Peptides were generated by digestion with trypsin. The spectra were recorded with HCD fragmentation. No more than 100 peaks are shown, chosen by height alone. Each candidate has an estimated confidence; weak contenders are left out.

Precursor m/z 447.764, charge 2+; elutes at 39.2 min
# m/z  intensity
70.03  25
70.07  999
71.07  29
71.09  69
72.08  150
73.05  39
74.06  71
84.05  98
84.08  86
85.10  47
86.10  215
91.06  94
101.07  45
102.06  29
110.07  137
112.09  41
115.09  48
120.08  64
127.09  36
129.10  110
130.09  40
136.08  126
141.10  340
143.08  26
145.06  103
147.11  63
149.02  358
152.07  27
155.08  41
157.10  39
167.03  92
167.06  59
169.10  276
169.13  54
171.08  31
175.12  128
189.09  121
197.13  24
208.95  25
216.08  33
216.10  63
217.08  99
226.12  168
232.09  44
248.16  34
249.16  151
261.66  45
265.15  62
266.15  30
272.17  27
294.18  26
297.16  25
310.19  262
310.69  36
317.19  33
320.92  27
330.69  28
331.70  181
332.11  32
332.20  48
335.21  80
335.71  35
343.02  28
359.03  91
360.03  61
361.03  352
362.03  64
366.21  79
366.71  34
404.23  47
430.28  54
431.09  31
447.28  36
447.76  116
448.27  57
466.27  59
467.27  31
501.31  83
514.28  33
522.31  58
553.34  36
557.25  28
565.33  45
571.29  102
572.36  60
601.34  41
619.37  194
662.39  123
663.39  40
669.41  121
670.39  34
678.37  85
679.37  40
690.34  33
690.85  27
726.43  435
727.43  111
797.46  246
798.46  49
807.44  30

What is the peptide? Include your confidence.
PAGPAALAAR (99%)

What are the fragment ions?
y1 = 175.12, y3 = 317.19, y4 = 430.28, y5 = 501.31, y7 = 669.41, y7 2+ = 335.21, y8 = 726.43, y9 = 797.46, b2 = 169.10, b3 = 226.12, a2 = 141.10, precursor 2+ = 447.76, internal AGPA = 297.16, imm P = 70.07, imm L/I = 86.10, imm R-NH3 = 112.09, imm P isotope = 71.07, y7 2+ isotope = 335.71, y8 isotope = 727.43, y9 isotope = 798.46

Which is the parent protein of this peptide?
Transcription initiation factor TFIID subunit 4 (TAF4, O00268), residues 160 to 169.

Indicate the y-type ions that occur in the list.
y1, y3, y4, y5, y7, y8 and y9.

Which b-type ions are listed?
b2 and b3.

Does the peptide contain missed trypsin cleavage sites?
Count: 0.